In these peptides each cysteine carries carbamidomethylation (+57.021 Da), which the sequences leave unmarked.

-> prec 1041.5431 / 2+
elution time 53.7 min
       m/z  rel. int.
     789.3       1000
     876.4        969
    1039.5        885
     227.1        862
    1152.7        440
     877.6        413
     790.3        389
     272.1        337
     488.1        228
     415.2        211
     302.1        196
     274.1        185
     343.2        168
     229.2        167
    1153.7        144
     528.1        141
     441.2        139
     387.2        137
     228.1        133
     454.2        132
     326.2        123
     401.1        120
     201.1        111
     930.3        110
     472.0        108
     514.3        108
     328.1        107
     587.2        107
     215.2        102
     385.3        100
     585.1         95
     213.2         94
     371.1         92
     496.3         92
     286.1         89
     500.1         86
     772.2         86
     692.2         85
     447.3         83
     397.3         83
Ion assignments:
mz,ion
274.1,y2 +VR
387.2,y3 +L
488.1,y4 +T
692.2,y6 +GF
789.3,y7 +P
876.4,y8 +S
1039.5,y9 +Y
1152.7,y10 +L
227.1,b2 +IL
326.2,b3 +V
441.2,b4 +N[Deamidated]
930.3,b9
790.3,y7 M+1
1153.7,y10 M+1
Assignment: ILVN[Deamidated]GESTDLYSPGFTLVR
Probability correct: 98%
Modifications: deamidation on N4
Monoisotopic mass: 2081.0681 Da
Error: +1.7 ppm
Matched intensity: 62%
Source protein: Putative aliphatic sulfonates-binding protein (ssuA, P40400)
Taxon: Bacillus subtilis

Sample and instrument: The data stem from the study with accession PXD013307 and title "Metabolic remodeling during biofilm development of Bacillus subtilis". organism=Bacillus subtilis subsp. subtilis NCIB 3610 = ATCC 6051 = DSM 10. The sample: strain: NCIB 3610; material: pellicle biofilm cells; time: 32 h. Protein digestion was performed with trypsin. Frag. method: HCD. Low-resolution MS/MS; allow 0.5 m/z on fragment masses.